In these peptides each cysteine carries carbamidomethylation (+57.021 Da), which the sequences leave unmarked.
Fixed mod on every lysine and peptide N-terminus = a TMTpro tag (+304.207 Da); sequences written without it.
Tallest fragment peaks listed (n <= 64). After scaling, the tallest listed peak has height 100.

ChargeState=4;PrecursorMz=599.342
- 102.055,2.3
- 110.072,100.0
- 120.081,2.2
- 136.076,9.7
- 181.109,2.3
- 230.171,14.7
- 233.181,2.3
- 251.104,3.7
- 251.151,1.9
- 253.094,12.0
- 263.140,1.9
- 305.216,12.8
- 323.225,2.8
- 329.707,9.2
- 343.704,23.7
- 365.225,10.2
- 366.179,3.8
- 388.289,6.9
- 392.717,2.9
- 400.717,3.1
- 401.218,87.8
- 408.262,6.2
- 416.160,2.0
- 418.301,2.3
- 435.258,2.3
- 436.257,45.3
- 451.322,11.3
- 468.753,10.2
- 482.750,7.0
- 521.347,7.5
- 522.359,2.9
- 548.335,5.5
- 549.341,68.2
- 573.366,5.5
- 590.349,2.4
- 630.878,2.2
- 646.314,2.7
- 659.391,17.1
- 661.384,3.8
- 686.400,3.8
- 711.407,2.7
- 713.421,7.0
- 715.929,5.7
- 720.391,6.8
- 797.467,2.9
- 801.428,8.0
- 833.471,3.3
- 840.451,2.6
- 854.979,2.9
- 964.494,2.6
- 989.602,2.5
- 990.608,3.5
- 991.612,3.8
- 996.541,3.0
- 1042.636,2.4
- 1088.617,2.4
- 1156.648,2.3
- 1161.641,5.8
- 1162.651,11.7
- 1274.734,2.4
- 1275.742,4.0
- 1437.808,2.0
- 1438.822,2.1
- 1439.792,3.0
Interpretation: MLHDYIGDKDFK
Conf.: 0.99
Competing matches: n/a
Modifications: only the fixed ones
Elemental formula: C91[13C]21H175N19[15N]6O29S
Explained intensity: 76%
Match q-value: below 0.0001
Source protein: Puromycin-sensitive aminopeptidase (Npepps, Q11011)
Organism: Mus musculus
Measured neutral mass: 2393.339 Da
Residues whose order the peaks leave open: D10-F11
Fragment assignments:
- 102.055,2.3 unknown
- 110.072,100.0 imm H
- 120.081,2.2 imm F
- 136.076,9.7 imm Y
- 181.109,2.3 unknown
- 230.171,14.7 unknown
- 233.181,2.3 unknown
- 251.104,3.7 unknown
- 251.151,1.9 internal LH
- 253.094,12.0 internal HD
- 263.140,1.9 unknown
- 305.216,12.8 cleaved tag
- 323.225,2.8 unknown
- 329.707,9.2 unknown
- 343.704,23.7 b3(2+)
- 365.225,10.2 unknown
- 366.179,3.8 internal LHD
- 388.289,6.9 unknown
- 392.717,2.9 unknown
- 400.717,3.1 unknown
- 401.218,87.8 b4(2+)
- 408.262,6.2 a1
- 416.160,2.0 internal HDY
- 418.301,2.3 unknown
- 435.258,2.3 unknown
- 436.257,45.3 b1
- 451.322,11.3 y1
- 468.753,10.2 unknown
- 482.750,7.0 b5(2+)
- 521.347,7.5 a2
- 522.359,2.9 unknown
- 548.335,5.5 internal DK
- 549.341,68.2 b2
- 573.366,5.5 y4(2+)
- 590.349,2.4 unknown
- 630.878,2.2 y5(2+)
- 646.314,2.7 unknown
- 659.391,17.1 y6(2+)
- 661.384,3.8 unknown
- 686.400,3.8 b3
- 711.407,2.7 unknown
- 713.421,7.0 y3
- 715.929,5.7 y7(2+)
- 720.391,6.8 internal GDKD
- 797.467,2.9 y8(2+)
- 801.428,8.0 b4
- 833.471,3.3 unknown
- 840.451,2.6 unknown
- 854.979,2.9 y9(2+)
- 964.494,2.6 b5
- 989.602,2.5 unknown
- 990.608,3.5 unknown
- 991.612,3.8 unknown
- 996.541,3.0 unknown
- 1042.636,2.4 unknown
- 1088.617,2.4 unknown
- 1156.648,2.3 unknown
- 1161.641,5.8 unknown
- 1162.651,11.7 unknown
- 1274.734,2.4 unknown
- 1275.742,4.0 unknown
- 1437.808,2.0 unknown
- 1438.822,2.1 unknown
- 1439.792,3.0 unknown

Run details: The sample under study is from Mus musculus. The sample: material: medial prefrontal cortex. The protease here was trypsin. Spectra were acquired on Orbitrap Fusion Lumos.